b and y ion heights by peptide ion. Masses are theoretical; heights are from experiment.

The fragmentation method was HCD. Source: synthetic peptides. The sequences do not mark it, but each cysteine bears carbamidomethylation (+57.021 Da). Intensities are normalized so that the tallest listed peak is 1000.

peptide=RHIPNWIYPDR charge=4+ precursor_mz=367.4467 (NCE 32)
804.4264 216 <b6>
663.3461 12 <y5>
618.3470 698 <b5>
550.2620 221 <y4>
504.3041 13 <b4>
459.2589 7 <b7^2>
407.2514 425 <b3>
402.7168 106 <b6^2>
387.1987 1000 <y3>
309.6772 185 <b5^2>
294.1673 196 <b2>
290.1459 136 <y2>
275.6346 11 <y4^2>
252.6557 26 <b4^2>
204.1293 20 <b3^2>
194.1030 76 <y3^2>
175.1190 673 <y1>
147.5873 20 <b2^2>

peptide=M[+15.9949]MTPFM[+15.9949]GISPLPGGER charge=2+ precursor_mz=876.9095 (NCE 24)
1373.6882 641 <y13>
1238.5618 209 <b11>
1129.5670 221 <y11>
982.5316 313 <y10>
941.3929 158 <b8>
812.4261 710 <y8>
737.8716 402 <y14^2>
725.3940 396 <y7>
687.3477 859 <y13^2>
515.2573 1000 <y5>
418.2045 140 <y4>
380.1308 456 <b3>
279.0832 459 <b2>

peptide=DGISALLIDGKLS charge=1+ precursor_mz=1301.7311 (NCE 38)
1196.6885 35 <b12>
745.4454 23 <y7>
670.3770 91 <b7>
632.3614 41 <y6>
557.2930 782 <b6>
519.2773 83 <y5>
444.2089 1000 <b5>
404.2504 143 <y4>
373.1718 294 <b4>
347.2289 97 <y3>
286.1397 696 <b3>
219.1339 47 <y2>
173.0557 69 <b2>

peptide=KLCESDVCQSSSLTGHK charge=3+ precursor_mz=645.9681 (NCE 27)
1207.5082 27 <b10>
1120.4762 110 <b9>
1104.5103 180 <y10>
992.4176 300 <b8>
944.4796 445 <y9>
904.4011 176 <y16^2>
895.3958 94 <b16^2>
847.8591 209 <y15^2>
832.3869 1000 <b7>
816.4210 917 <y8>
733.3185 612 <b6>
729.3890 501 <y7>
703.3224 26 <y13^2>
642.3569 250 <y6>
618.2916 88 <b5>
604.2578 183 <b10^2>
602.2930 121 <y11^2>
560.7417 112 <b9^2>
555.3250 99 <y5>
552.7587 243 <y10^2>
531.2595 36 <b4>
496.7124 115 <b8^2>
472.7434 66 <y9^2>
442.2408 162 <y4>
416.6971 117 <b7^2>
408.7141 129 <y8^2>
402.2169 43 <b3>
367.1629 24 <b6^2>
365.1981 131 <y7^2>
341.1932 89 <y3>
321.6821 19 <y6^2>
242.1863 22 <b2>
147.1128 69 <y1>

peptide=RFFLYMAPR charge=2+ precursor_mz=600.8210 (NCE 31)
1044.5336 1000 <y8>
1026.5229 122 <b8>
929.4702 940 <b7>
897.4651 374 <y7>
858.4331 388 <b6>
750.3967 139 <y6>
727.3926 383 <b5>
637.3126 190 <y5>
272.1717 241 <y2>
175.1190 579 <y1>

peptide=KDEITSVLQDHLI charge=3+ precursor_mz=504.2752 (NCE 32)
924.5149 71 <y8>
886.4880 50 <b8>
837.4828 104 <y7>
773.4039 785 <b7>
738.4145 1000 <y6>
674.3356 829 <b6>
633.8199 53 <b11^2>
625.3304 823 <y5>
587.3035 124 <b5>
497.2718 429 <y4>
486.2558 272 <b4>
419.2451 19 <y7^2>
382.2449 365 <y3>
373.1718 125 <b3>
369.7109 303 <y6^2>
313.1689 85 <y5^2>
294.1554 32 <b5^2>
245.1860 73 <y2>
244.1292 188 <b2>
132.1019 175 <y1>

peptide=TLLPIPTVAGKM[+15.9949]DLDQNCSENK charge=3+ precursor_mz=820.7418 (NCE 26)
1625.6895 23 <y14>
1554.6523 14 <y13>
1369.5359 14 <y11>
1222.5005 11 <y10>
1123.5432 133 <y20^2>
1107.4735 22 <y9>
1067.0012 1000 <y19^2>
1036.0135 47 <b19^2>
1018.4748 48 <y18^2>
994.3895 13 <y8>
961.9327 734 <y17^2>
913.4064 15 <y16^2>
879.3625 41 <y7>
862.8826 35 <y15^2>
813.3483 33 <y14^2>
777.8298 23 <y13^2>
751.3040 19 <y6>
637.2610 13 <y5>
538.3599 14 <b5>
477.2303 16 <y4>
425.2758 41 <b4>
328.2231 133 <b3>
261.1557 29 <y2>
215.1390 512 <b2>
147.1128 11 <y1>

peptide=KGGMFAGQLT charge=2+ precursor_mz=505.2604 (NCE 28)
890.4553 298 <b9>
777.3712 1000 <b8>
649.3126 131 <b7>
636.3351 9 <y6>
592.2912 214 <b6>
521.2541 90 <b5>
489.2667 7 <y5>
445.7313 28 <b9^2>
418.2296 9 <y4>
389.1892 70 <b8^2>
374.1856 39 <b4>
325.1600 49 <b7^2>
296.6492 39 <b6^2>
233.1496 218 <y2>
186.1237 9 <b2>
120.0655 386 <y1>

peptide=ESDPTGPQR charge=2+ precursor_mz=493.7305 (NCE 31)
857.4112 29 <y8>
770.3792 153 <y7>
655.3522 1000 <y6>
558.2994 413 <y5>
457.2518 788 <y4>
400.2303 269 <y3>
385.6932 46 <y7^2>
332.1089 41 <b3>
328.1797 838 <y6^2>
217.0819 30 <b2>
175.1190 142 <y1>

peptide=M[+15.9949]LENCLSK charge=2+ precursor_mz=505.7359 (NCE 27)
863.4291 290 <y7>
777.3270 22 <b6>
750.3451 1000 <y6>
664.2429 42 <b5>
621.3025 531 <y5>
507.2596 157 <y4>
504.2122 36 <b4>
432.2182 8 <y7^2>
390.1693 194 <b3>
347.2289 107 <y3>
261.1267 310 <b2>
234.1448 392 <y2>
147.1128 186 <y1>

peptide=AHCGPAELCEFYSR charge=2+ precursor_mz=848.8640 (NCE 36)
1488.6246 335 <y12>
1328.5940 409 <y11>
1271.5725 214 <y10>
1174.5198 51 <y9>
1125.4452 7 <b10>
1103.4827 94 <y8>
974.4400 176 <y7>
861.3560 131 <y6>
836.3719 10 <b8>
813.3454 49 <y13^2>
744.8159 8 <y12^2>
723.2879 25 <b7>
701.3253 49 <y5>
636.2899 19 <y10^2>
594.2453 6 <b6>
572.2827 143 <y4>
523.2082 5 <b5>
426.1554 41 <b4>
425.2143 54 <y3>
369.1339 248 <b3>
262.1510 42 <y2>
209.1033 1000 <b2>
175.1190 101 <y1>

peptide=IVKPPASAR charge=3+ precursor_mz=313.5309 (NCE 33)
726.4257 7 <y7>
598.3307 788 <y6>
501.2780 1000 <y5>
438.3075 29 <b4>
404.2252 232 <y4>
363.7165 16 <y7^2>
341.2547 4 <b3>
333.1881 199 <y3>
299.6690 564 <y6^2>
251.1426 353 <y5^2>
246.1561 46 <y2>
219.6574 3 <b4^2>
213.1598 17 <b2>
175.1190 182 <y1>

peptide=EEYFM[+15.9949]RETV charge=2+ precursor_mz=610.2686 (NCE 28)
1102.4509 52 <b8>
1090.4874 39 <y8>
1001.4033 118 <b7>
961.4448 824 <y7>
872.3607 31 <b6>
798.3815 1000 <y6>
651.3130 826 <y5>
551.7291 46 <b8^2>
545.7473 9 <y8^2>
504.2776 483 <y4>
501.2053 14 <b7^2>
481.2260 343 <y7^2>
422.1558 112 <b3>
399.6944 212 <y6^2>
348.1765 13 <y3>
259.0925 634 <b2>
219.1339 315 <y2>
118.0863 178 <y1>

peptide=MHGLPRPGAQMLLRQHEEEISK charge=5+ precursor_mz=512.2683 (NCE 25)
756.8956 144 <y12^2>
737.7018 146 <b19^3>
734.3567 104 <y6>
707.0408 1000 <y18^3>
692.3661 57 <b6>
691.3754 256 <y11^2>
645.3339 86 <b12^2>
634.8333 248 <y10^2>
622.6561 163 <y16^3>
608.6592 341 <b16^3>
605.3141 338 <y5>
590.3052 126 <y15^3>
588.7919 173 <b11^2>
578.2913 105 <y9^2>
571.2980 87 <y14^3>
562.9730 93 <b15^3>
523.2716 300 <b10^2>
504.9328 85 <y12^3>
476.2715 141 <y4>
468.2531 51 <b13^3>
461.2527 48 <y11^3>
459.2423 130 <b9^2>
439.2122 90 <b4>
367.6820 50 <y6^2>
347.2289 92 <y3>
346.6867 95 <b6^2>
326.1281 53 <b3>
269.1067 981 <b2>
234.1448 197 <y2>
147.1128 310 <y1>